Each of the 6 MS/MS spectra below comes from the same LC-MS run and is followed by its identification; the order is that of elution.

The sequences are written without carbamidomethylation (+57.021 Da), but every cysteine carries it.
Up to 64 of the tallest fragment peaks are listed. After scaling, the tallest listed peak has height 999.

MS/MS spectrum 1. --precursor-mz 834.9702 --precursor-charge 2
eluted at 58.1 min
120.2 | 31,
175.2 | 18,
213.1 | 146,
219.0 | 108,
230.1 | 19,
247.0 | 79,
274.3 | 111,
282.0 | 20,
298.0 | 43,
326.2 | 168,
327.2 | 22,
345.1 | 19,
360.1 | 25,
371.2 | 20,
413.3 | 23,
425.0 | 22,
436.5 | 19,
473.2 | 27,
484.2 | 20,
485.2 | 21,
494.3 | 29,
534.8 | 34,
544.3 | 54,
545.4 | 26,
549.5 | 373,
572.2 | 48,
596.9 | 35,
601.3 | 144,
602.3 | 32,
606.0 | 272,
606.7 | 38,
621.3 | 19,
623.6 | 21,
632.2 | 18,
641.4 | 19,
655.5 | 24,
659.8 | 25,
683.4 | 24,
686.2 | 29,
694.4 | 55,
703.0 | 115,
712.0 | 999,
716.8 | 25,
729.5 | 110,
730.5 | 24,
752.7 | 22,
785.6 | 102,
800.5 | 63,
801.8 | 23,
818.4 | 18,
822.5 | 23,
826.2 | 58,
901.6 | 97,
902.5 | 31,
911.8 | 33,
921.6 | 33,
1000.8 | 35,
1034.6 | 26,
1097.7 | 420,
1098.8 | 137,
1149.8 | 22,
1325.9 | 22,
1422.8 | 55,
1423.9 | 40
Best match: VFPDLPVTAKPTEVR, probability 0.99
Mods: none
Theoretical neutral mass: 1667.9247 Da
Explained intensity: 75%
Source protein: Large ribosomal subunit protein uL16 (rplP, A9W4Q8)
Organism: Methylorubrum extorquens
Explained peaks:
120.2 | 31 <Imm-F>,
175.2 | 18 <y_1+>,
213.1 | 146 <n/a>,
219.0 | 108 <a_2+>,
230.1 | 19 <n/a>,
247.0 | 79 <n/a>,
274.3 | 111 <y_2+>,
282.0 | 20 <n/a>,
298.0 | 43 <n/a>,
326.2 | 168 <b_3-H2O+>,
327.2 | 22 <n/a>,
345.1 | 19 <n/a>,
360.1 | 25 <n/a>,
371.2 | 20 <n/a>,
413.3 | 23 <n/a>,
425.0 | 22 <n/a>,
436.5 | 19 <n/a>,
473.2 | 27 <n/a>,
484.2 | 20 <n/a>,
485.2 | 21 <n/a>,
494.3 | 29 <n/a>,
534.8 | 34 <n/a>,
544.3 | 54 <a_5+>,
545.4 | 26 <n/a>,
549.5 | 373 <y_10++>,
572.2 | 48 <b_5+>,
596.9 | 35 <n/a>,
601.3 | 144 <y_5+>,
602.3 | 32 <y_5+ isotope>,
606.0 | 272 <y_11++>,
606.7 | 38 <n/a>,
621.3 | 19 <n/a>,
623.6 | 21 <n/a>,
632.2 | 18 <n/a>,
641.4 | 19 <a_6+>,
655.5 | 24 <n/a>,
659.8 | 25 <n/a>,
683.4 | 24 <n/a>,
686.2 | 29 <n/a>,
694.4 | 55 <n/a>,
703.0 | 115 <y_13-H2O++>,
712.0 | 999 <y_13++>,
716.8 | 25 <n/a>,
729.5 | 110 <y_6+>,
730.5 | 24 <y_6+ isotope>,
752.7 | 22 <n/a>,
785.6 | 102 <y_14++>,
800.5 | 63 <y_7+>,
801.8 | 23 <n/a>,
818.4 | 18 <n/a>,
822.5 | 23 <n/a>,
826.2 | 58 <n/a>,
901.6 | 97 <y_8+>,
902.5 | 31 <y_8+ isotope>,
911.8 | 33 <n/a>,
921.6 | 33 <n/a>,
1000.8 | 35 <n/a>,
1034.6 | 26 <n/a>,
1097.7 | 420 <y_10+>,
1098.8 | 137 <y_10+ isotope>,
1149.8 | 22 <n/a>,
1325.9 | 22 <y_12+>,
1422.8 | 55 <y_13+>,
1423.9 | 40 <y_13+ isotope>

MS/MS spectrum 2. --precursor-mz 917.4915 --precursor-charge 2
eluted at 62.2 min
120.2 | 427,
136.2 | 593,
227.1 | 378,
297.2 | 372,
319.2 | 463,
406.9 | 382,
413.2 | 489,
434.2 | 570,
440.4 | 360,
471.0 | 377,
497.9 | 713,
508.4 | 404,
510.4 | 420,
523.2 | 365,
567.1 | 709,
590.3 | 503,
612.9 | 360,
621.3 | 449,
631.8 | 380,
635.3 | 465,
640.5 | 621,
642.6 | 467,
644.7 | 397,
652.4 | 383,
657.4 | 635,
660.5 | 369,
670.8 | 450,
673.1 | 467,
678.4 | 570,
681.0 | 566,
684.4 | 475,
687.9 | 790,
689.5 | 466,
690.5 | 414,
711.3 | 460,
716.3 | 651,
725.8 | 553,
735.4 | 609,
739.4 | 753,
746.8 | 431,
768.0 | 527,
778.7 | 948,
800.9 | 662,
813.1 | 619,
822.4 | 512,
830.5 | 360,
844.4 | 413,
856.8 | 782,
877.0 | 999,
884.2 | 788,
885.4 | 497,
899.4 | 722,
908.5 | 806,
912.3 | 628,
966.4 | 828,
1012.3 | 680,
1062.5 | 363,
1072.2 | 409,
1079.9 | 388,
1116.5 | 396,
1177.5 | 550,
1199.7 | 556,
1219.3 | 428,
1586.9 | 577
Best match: IRLVSTADTGYFYVTK, probability 0.90
Mods: none
Theoretical neutral mass: 1832.9672 Da
Explained intensity: 10%
Source protein: Large ribosomal subunit protein bL33 (rpmG, A9W3L4)
Organism: Methylorubrum extorquens
Explained peaks:
120.2 | 427 <Imm-F>,
136.2 | 593 <Imm-Y>,
227.1 | 378 <n/a>,
297.2 | 372 <n/a>,
319.2 | 463 <n/a>,
406.9 | 382 <n/a>,
413.2 | 489 <n/a>,
434.2 | 570 <n/a>,
440.4 | 360 <n/a>,
471.0 | 377 <n/a>,
497.9 | 713 <n/a>,
508.4 | 404 <n/a>,
510.4 | 420 <y_4+>,
523.2 | 365 <n/a>,
567.1 | 709 <n/a>,
590.3 | 503 <n/a>,
612.9 | 360 <n/a>,
621.3 | 449 <n/a>,
631.8 | 380 <n/a>,
635.3 | 465 <n/a>,
640.5 | 621 <n/a>,
642.6 | 467 <n/a>,
644.7 | 397 <n/a>,
652.4 | 383 <n/a>,
657.4 | 635 <y_5+>,
660.5 | 369 <n/a>,
670.8 | 450 <n/a>,
673.1 | 467 <n/a>,
678.4 | 570 <n/a>,
681.0 | 566 <n/a>,
684.4 | 475 <n/a>,
687.9 | 790 <n/a>,
689.5 | 466 <n/a>,
690.5 | 414 <n/a>,
711.3 | 460 <n/a>,
716.3 | 651 <n/a>,
725.8 | 553 <n/a>,
735.4 | 609 <n/a>,
739.4 | 753 <n/a>,
746.8 | 431 <n/a>,
768.0 | 527 <n/a>,
778.7 | 948 <n/a>,
800.9 | 662 <n/a>,
813.1 | 619 <n/a>,
822.4 | 512 <n/a>,
830.5 | 360 <n/a>,
844.4 | 413 <n/a>,
856.8 | 782 <n/a>,
877.0 | 999 <n/a>,
884.2 | 788 <n/a>,
885.4 | 497 <n/a>,
899.4 | 722 <n/a>,
908.5 | 806 <p-H2O++>,
912.3 | 628 <n/a>,
966.4 | 828 <n/a>,
1012.3 | 680 <n/a>,
1062.5 | 363 <n/a>,
1072.2 | 409 <n/a>,
1079.9 | 388 <n/a>,
1116.5 | 396 <n/a>,
1177.5 | 550 <n/a>,
1199.7 | 556 <n/a>,
1219.3 | 428 <n/a>,
1586.9 | 577 <b_14+>

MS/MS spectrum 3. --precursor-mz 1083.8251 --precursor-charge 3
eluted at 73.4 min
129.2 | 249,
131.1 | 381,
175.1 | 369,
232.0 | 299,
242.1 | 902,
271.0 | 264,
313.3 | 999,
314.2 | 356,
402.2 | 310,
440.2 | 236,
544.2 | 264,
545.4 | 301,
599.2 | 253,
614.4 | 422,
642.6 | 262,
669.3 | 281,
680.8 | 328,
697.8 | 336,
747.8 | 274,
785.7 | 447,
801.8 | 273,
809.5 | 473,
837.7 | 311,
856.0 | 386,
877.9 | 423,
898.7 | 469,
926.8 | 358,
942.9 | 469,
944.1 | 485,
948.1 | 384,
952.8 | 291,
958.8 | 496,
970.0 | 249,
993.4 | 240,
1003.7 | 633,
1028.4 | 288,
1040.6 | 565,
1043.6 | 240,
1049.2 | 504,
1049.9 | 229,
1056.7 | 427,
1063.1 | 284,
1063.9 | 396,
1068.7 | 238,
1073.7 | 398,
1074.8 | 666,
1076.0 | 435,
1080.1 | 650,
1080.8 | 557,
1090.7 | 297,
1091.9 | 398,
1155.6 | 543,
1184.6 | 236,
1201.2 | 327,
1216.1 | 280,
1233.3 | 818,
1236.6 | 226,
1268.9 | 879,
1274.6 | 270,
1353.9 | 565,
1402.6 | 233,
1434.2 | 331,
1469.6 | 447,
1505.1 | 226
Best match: LQAACGIAPADVM[Oxidation]VSTVENTDEDWSFGHGR, probability 0.90
Mods: oxidation on M13
Theoretical neutral mass: 3248.4503 Da
Explained intensity: 36%
Source protein: 4-oxalocrotonate tautomerase (KEC54_12200, A0A2N9ASV9)
Organism: Methylorubrum extorquens
Explained peaks:
129.2 | 249 <n/a>,
131.1 | 381 <n/a>,
175.1 | 369 <y_1+>,
232.0 | 299 <y_2+>,
242.1 | 902 <b_2+>,
271.0 | 264 <n/a>,
313.3 | 999 <b_3+>,
314.2 | 356 <n/a>,
402.2 | 310 <n/a>,
440.2 | 236 <n/a>,
544.2 | 264 <b_5+>,
545.4 | 301 <n/a>,
599.2 | 253 <n/a>,
614.4 | 422 <n/a>,
642.6 | 262 <n/a>,
669.3 | 281 <n/a>,
680.8 | 328 <n/a>,
697.8 | 336 <n/a>,
747.8 | 274 <n/a>,
785.7 | 447 <b_8+>,
801.8 | 273 <b_16++>,
809.5 | 473 <n/a>,
837.7 | 311 <n/a>,
856.0 | 386 <n/a>,
877.9 | 423 <n/a>,
898.7 | 469 <n/a>,
926.8 | 358 <n/a>,
942.9 | 469 <n/a>,
944.1 | 485 <n/a>,
948.1 | 384 <n/a>,
952.8 | 291 <n/a>,
958.8 | 496 <n/a>,
970.0 | 249 <n/a>,
993.4 | 240 <n/a>,
1003.7 | 633 <y_28+++>,
1028.4 | 288 <n/a>,
1040.6 | 565 <n/a>,
1043.6 | 240 <n/a>,
1049.2 | 504 <n/a>,
1049.9 | 229 <n/a>,
1056.7 | 427 <n/a>,
1063.1 | 284 <n/a>,
1063.9 | 396 <n/a>,
1068.7 | 238 <b_11+>,
1073.7 | 398 <n/a>,
1074.8 | 666 <n/a>,
1076.0 | 435 <n/a>,
1080.1 | 650 <n/a>,
1080.8 | 557 <b_21++>,
1090.7 | 297 <y_9+>,
1091.9 | 398 <y_19++>,
1155.6 | 543 <n/a>,
1184.6 | 236 <y_21++>,
1201.2 | 327 <n/a>,
1216.1 | 280 <n/a>,
1233.3 | 818 <y_22++>,
1236.6 | 226 <n/a>,
1268.9 | 879 <y_23++>,
1274.6 | 270 <n/a>,
1353.9 | 565 <y_25++>,
1402.6 | 233 <y_12-H2O+>,
1434.2 | 331 <n/a>,
1469.6 | 447 <y_27++>,
1505.1 | 226 <y_28++>

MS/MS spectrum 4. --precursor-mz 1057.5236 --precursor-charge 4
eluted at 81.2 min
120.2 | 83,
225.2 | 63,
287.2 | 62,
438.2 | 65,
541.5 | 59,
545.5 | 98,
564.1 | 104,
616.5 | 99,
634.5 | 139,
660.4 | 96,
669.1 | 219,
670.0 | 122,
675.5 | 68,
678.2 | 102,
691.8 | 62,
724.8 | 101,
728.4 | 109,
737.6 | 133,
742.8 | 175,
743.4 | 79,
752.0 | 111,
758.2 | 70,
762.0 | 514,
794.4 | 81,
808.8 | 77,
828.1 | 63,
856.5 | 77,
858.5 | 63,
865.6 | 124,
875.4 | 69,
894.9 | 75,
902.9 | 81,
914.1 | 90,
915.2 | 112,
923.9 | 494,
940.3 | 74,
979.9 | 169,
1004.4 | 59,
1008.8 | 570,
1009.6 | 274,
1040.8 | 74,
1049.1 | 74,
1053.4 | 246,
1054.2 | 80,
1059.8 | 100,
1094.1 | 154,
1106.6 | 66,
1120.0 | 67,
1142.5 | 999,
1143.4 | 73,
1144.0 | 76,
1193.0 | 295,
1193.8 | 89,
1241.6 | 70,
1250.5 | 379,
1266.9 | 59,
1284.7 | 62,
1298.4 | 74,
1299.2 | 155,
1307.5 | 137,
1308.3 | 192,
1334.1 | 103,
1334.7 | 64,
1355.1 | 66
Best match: VEMGQKDYTTNSFLNDTPAVGIGAFQRPGTNALEAAESVK, probability 0.90
Mods: none
Theoretical neutral mass: 4226.0590 Da
Explained intensity: 49%
Explained peaks:
120.2 | 83 <Imm-F>,
225.2 | 63 <n/a>,
287.2 | 62 <n/a>,
438.2 | 65 <n/a>,
541.5 | 59 <n/a>,
545.5 | 98 <n/a>,
564.1 | 104 <n/a>,
616.5 | 99 <n/a>,
634.5 | 139 <b_11++>,
660.4 | 96 <n/a>,
669.1 | 219 <n/a>,
670.0 | 122 <n/a>,
675.5 | 68 <n/a>,
678.2 | 102 <b_12++>,
691.8 | 62 <n/a>,
724.8 | 101 <n/a>,
728.4 | 109 <n/a>,
737.6 | 133 <n/a>,
742.8 | 175 <n/a>,
743.4 | 79 <n/a>,
752.0 | 111 <n/a>,
758.2 | 70 <n/a>,
762.0 | 514 <y_23+++>,
794.4 | 81 <n/a>,
808.8 | 77 <n/a>,
828.1 | 63 <n/a>,
856.5 | 77 <n/a>,
858.5 | 63 <n/a>,
865.6 | 124 <n/a>,
875.4 | 69 <n/a>,
894.9 | 75 <y_17++>,
902.9 | 81 <n/a>,
914.1 | 90 <n/a>,
915.2 | 112 <n/a>,
923.9 | 494 <y_18++>,
940.3 | 74 <n/a>,
979.9 | 169 <y_19++>,
1004.4 | 59 <n/a>,
1008.8 | 570 <y_20++>,
1009.6 | 274 <n/a>,
1040.8 | 74 <n/a>,
1049.1 | 74 <y_21-H2O++>,
1053.4 | 246 <n/a>,
1054.2 | 80 <n/a>,
1059.8 | 100 <n/a>,
1094.1 | 154 <n/a>,
1106.6 | 66 <b_20++>,
1120.0 | 67 <n/a>,
1142.5 | 999 <y_23++>,
1143.4 | 73 <n/a>,
1144.0 | 76 <n/a>,
1193.0 | 295 <y_24++>,
1193.8 | 89 <n/a>,
1241.6 | 70 <n/a>,
1250.5 | 379 <y_25++>,
1266.9 | 59 <n/a>,
1284.7 | 62 <n/a>,
1298.4 | 74 <y_26-H2O++>,
1299.2 | 155 <b_37+++>,
1307.5 | 137 <y_26++>,
1308.3 | 192 <n/a>,
1334.1 | 103 <y_38+++>,
1334.7 | 64 <n/a>,
1355.1 | 66 <n/a>

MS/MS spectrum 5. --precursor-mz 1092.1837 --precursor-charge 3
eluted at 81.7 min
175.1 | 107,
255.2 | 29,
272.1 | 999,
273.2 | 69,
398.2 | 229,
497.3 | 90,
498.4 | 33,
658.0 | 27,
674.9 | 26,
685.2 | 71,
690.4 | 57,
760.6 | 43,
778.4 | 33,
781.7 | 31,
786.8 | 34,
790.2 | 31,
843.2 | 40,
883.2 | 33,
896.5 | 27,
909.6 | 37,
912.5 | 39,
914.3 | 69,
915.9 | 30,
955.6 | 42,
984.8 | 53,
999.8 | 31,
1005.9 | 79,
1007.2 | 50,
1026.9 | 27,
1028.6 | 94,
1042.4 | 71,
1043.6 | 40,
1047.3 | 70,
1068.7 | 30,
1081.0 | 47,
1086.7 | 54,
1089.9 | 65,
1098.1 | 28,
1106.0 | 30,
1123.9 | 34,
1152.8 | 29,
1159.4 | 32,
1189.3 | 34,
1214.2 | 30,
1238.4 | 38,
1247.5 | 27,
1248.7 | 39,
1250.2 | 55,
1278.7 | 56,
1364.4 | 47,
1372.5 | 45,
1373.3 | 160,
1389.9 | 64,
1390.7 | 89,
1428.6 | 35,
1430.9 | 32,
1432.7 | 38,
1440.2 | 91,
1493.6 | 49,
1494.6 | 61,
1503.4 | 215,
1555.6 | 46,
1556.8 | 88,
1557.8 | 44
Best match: FLHVSTDEVYGSLPPDAFFTEESRYDPR, probability 0.90
Mods: none
Theoretical neutral mass: 3273.5255 Da
Explained intensity: 38%
Explained peaks:
175.1 | 107 <y_1+>,
255.2 | 29 <y_2-NH3+>,
272.1 | 999 <y_2+>,
273.2 | 69 <n/a>,
398.2 | 229 <b_3+>,
497.3 | 90 <b_4+>,
498.4 | 33 <b_4+ isotope>,
658.0 | 27 <n/a>,
674.9 | 26 <n/a>,
685.2 | 71 <n/a>,
690.4 | 57 <n/a>,
760.6 | 43 <n/a>,
778.4 | 33 <n/a>,
781.7 | 31 <n/a>,
786.8 | 34 <n/a>,
790.2 | 31 <n/a>,
843.2 | 40 <n/a>,
883.2 | 33 <n/a>,
896.5 | 27 <n/a>,
909.6 | 37 <n/a>,
912.5 | 39 <n/a>,
914.3 | 69 <n/a>,
915.9 | 30 <n/a>,
955.6 | 42 <n/a>,
984.8 | 53 <n/a>,
999.8 | 31 <n/a>,
1005.9 | 79 <n/a>,
1007.2 | 50 <n/a>,
1026.9 | 27 <n/a>,
1028.6 | 94 <b_9+>,
1042.4 | 71 <n/a>,
1043.6 | 40 <n/a>,
1047.3 | 70 <n/a>,
1068.7 | 30 <n/a>,
1081.0 | 47 <n/a>,
1086.7 | 54 <n/a>,
1089.9 | 65 <n/a>,
1098.1 | 28 <n/a>,
1106.0 | 30 <n/a>,
1123.9 | 34 <y_19++>,
1152.8 | 29 <n/a>,
1159.4 | 32 <n/a>,
1189.3 | 34 <n/a>,
1214.2 | 30 <n/a>,
1238.4 | 38 <n/a>,
1247.5 | 27 <n/a>,
1248.7 | 39 <b_11+>,
1250.2 | 55 <n/a>,
1278.7 | 56 <n/a>,
1364.4 | 47 <n/a>,
1372.5 | 45 <n/a>,
1373.3 | 160 <n/a>,
1389.9 | 64 <n/a>,
1390.7 | 89 <n/a>,
1428.6 | 35 <y_11-H2O+>,
1430.9 | 32 <n/a>,
1432.7 | 38 <n/a>,
1440.2 | 91 <n/a>,
1493.6 | 49 <n/a>,
1494.6 | 61 <n/a>,
1503.4 | 215 <n/a>,
1555.6 | 46 <n/a>,
1556.8 | 88 <n/a>,
1557.8 | 44 <n/a>

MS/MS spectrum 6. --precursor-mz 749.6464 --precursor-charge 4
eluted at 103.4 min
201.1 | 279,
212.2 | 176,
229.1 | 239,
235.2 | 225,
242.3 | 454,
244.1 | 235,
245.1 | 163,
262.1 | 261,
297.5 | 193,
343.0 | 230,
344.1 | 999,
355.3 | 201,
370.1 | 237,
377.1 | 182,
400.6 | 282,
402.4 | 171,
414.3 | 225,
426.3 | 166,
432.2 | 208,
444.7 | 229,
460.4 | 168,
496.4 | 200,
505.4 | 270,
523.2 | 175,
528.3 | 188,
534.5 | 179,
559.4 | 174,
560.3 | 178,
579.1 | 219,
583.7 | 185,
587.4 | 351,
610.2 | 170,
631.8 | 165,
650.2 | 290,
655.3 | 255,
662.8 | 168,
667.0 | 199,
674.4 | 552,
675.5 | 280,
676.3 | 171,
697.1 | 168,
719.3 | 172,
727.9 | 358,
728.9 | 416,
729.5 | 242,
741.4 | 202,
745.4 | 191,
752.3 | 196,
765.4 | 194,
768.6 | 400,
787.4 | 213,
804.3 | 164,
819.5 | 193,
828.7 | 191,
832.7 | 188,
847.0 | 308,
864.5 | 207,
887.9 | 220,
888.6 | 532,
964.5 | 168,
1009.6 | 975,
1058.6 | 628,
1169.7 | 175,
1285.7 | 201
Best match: AGLLANDIITQIDEDQVQGLTLNQAVDK, probability 0.99
Mods: none
Theoretical neutral mass: 2994.5510 Da
Explained intensity: 36%
Source protein: Peptidase S41 (BK022_26465, A0A1S1NZK6)
Organism: Methylorubrum extorquens
Explained peaks:
201.1 | 279 <n/a>,
212.2 | 176 <n/a>,
229.1 | 239 <n/a>,
235.2 | 225 <n/a>,
242.3 | 454 <b_3+>,
244.1 | 235 <n/a>,
245.1 | 163 <n/a>,
262.1 | 261 <y_2+>,
297.5 | 193 <n/a>,
343.0 | 230 <n/a>,
344.1 | 999 <n/a>,
355.3 | 201 <b_4+>,
370.1 | 237 <n/a>,
377.1 | 182 <n/a>,
400.6 | 282 <n/a>,
402.4 | 171 <n/a>,
414.3 | 225 <y_4-H2O+>,
426.3 | 166 <b_5+>,
432.2 | 208 <y_4+>,
444.7 | 229 <n/a>,
460.4 | 168 <n/a>,
496.4 | 200 <n/a>,
505.4 | 270 <n/a>,
523.2 | 175 <n/a>,
528.3 | 188 <n/a>,
534.5 | 179 <n/a>,
559.4 | 174 <n/a>,
560.3 | 178 <y_5+>,
579.1 | 219 <n/a>,
583.7 | 185 <n/a>,
587.4 | 351 <n/a>,
610.2 | 170 <n/a>,
631.8 | 165 <n/a>,
650.2 | 290 <n/a>,
655.3 | 255 <b_7+>,
662.8 | 168 <n/a>,
667.0 | 199 <n/a>,
674.4 | 552 <y_6+>,
675.5 | 280 <y_6+ isotope>,
676.3 | 171 <n/a>,
697.1 | 168 <n/a>,
719.3 | 172 <n/a>,
727.9 | 358 <n/a>,
728.9 | 416 <n/a>,
729.5 | 242 <n/a>,
741.4 | 202 <n/a>,
745.4 | 191 <p-H2O++++>,
752.3 | 196 <n/a>,
765.4 | 194 <y_14++>,
768.6 | 400 <b_8+>,
787.4 | 213 <y_7+>,
804.3 | 164 <n/a>,
819.5 | 193 <n/a>,
828.7 | 191 <n/a>,
832.7 | 188 <n/a>,
847.0 | 308 <b_16-H2O++>,
864.5 | 207 <b_9-NH3+>,
887.9 | 220 <n/a>,
888.6 | 532 <y_8+>,
964.5 | 168 <b_10-H2O+>,
1009.6 | 975 <n/a>,
1058.6 | 628 <y_10+>,
1169.7 | 175 <y_11-NH3+>,
1285.7 | 201 <y_12+ or y_23++>

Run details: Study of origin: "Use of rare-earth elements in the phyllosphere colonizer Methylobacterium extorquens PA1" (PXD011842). Species of origin: Methylorubrum extorquens PA1. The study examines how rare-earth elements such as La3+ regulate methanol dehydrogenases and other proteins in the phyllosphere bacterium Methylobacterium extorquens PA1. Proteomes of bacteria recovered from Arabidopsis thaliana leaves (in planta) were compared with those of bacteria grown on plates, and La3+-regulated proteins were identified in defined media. Recorded for this sample: strain: PA1; material: bacterial cells. The digestion used trypsin. Spectra were recorded on Orbitrap Fusion using HCD fragmentation. Low-resolution MS/MS; allow 0.5 m/z on fragment masses.